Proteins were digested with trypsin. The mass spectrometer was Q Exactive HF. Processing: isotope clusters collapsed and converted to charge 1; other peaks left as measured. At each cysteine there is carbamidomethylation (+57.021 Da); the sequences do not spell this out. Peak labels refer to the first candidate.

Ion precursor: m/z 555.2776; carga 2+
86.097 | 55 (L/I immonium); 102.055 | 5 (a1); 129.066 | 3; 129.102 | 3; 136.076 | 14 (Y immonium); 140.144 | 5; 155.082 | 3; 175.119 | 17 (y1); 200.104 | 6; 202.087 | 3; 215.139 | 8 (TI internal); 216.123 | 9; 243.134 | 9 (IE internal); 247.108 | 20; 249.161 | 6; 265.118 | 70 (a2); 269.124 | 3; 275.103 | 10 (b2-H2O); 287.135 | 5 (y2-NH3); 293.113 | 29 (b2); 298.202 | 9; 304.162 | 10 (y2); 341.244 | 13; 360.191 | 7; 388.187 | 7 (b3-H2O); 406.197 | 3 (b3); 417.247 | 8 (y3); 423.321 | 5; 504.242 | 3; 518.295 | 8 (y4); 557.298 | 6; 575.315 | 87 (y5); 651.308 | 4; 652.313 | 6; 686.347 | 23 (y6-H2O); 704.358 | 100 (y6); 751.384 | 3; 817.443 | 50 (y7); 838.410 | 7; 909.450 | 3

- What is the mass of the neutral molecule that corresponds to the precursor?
  A neutral mass of 1108.541 Da follows from (m/z − 1.00728) × 2.

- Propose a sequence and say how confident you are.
  1. EYIEGTIER | 0.99

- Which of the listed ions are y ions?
  y1, y2, y3, y4, y5, y6 and y7.